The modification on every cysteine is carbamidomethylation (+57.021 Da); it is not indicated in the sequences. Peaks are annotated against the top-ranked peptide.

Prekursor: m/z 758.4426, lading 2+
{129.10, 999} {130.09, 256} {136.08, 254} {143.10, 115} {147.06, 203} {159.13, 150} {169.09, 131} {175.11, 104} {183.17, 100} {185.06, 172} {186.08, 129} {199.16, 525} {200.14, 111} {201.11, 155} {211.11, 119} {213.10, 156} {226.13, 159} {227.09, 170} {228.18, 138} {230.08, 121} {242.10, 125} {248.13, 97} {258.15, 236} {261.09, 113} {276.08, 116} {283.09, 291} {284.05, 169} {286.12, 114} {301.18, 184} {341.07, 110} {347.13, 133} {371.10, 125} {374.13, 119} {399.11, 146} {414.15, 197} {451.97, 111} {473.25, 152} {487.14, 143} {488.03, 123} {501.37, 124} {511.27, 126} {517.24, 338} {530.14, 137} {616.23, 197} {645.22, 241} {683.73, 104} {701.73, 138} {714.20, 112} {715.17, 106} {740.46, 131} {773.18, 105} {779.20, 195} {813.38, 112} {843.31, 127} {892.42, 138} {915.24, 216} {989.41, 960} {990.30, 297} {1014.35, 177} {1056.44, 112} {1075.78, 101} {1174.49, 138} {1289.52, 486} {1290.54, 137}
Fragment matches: y1 +K at 147.06 | y2 +E at 276.08 | y3 +A at 347.13 | y5 +GL at 517.24 | y6 +V at 616.23 | y7 +Y at 779.20 | y8 +L at 892.42 | y9 +P at 989.41 | y11 +GK at 1174.49 | y12 +N[+0.9840] at 1289.52 | y12++ at 645.22 | b2 +II at 227.09 | b4 +N[+0.9840]G at 399.11 | b10 at 1056.44 | y1-H2O at 129.10 | a2 at 199.16 | a4 at 371.10 | immonium Y at 136.08 | y9 iso1 at 990.30 | y12 iso1 at 1290.54
Candidate sequences:
1. IIN[+0.9840]GKPLYVGLAEK (99%)
PTMs: deamidation on N3 | Formula: C71H118N16O20 | Monoisotopic mass: 1514.8708 Da | Intensity explained: 49% | Backbone bonds with an ion: 12 of 13 | Neutral mass: 1514.871 Da | Stretches of unproven order: none

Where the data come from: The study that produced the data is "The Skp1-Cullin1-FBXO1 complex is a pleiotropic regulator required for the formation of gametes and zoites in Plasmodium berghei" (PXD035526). The material is from Plasmodium berghei anka. Sample conditions: strain: ANKA; extract: anti-HA co-immunoprecipitation. MS2 resolution: low (0.5 m/z tolerance).